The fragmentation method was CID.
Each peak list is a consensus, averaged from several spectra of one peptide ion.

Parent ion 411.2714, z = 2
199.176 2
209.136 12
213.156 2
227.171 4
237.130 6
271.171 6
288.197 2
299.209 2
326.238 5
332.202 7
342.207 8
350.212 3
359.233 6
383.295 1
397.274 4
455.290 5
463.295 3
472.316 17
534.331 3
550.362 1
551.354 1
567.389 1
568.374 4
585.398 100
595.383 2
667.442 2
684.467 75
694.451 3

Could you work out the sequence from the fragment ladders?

The precursor m/z of 411.2714 at charge 2+ translates to a neutral mass of 820.528 Da.

y series, read from the C-terminus, starting from water plus a proton (19.018):
y2 288.197: +269.179 = a gap (could be L/I + R, in either order)
y3 359.233: +71.036 = A
y4 472.316: +113.083 = L/I
y5 585.398: +113.082 = L/I
y6 684.467: +99.069 = V
Delta (MH+ - last y): 137.07 = H

The b-ion series, read from the N-terminus, with a start of 1.007 (one proton):
b2 237.130: +236.123 = a gap (could be H + V, in either order)
b3 350.212: +113.082 = L/I
b4 463.295: +113.083 = L/I
b5 534.331: +71.036 = A
The last b ion falls 269.19 short of MH+ minus water, which corresponds to a gap (could be L/I + R, in either order)

These steps get as far as HVLLA[269.179 Da], leaving the gaps open. I and L are not distinguished.

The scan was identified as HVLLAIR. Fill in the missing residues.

269.179 Da is IR, whose residues add up to 269.185.
Peptide mass: 820.528 Da (calculated).

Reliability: 99%
Fragment annotation: 585.398 is y5; 684.467 is y6; 472.316 is y4; 209.136 is a2; 342.207 is y3-NH3; 332.202 is b3-H2O; 271.171 is y2-NH3; 359.233 is y3; 237.130 is b2; 455.290 is y4-NH3; 326.238 is int(VLL); 397.274 is int(VLLA); 568.374 is y5-NH3; 227.171 is int(LL); 350.212 is b3; 534.331 is b5; 463.295 is b4; 213.156 is int(VL); 288.197 is y2; 667.442 is y6-NH3; 199.176 is int(LL-CO)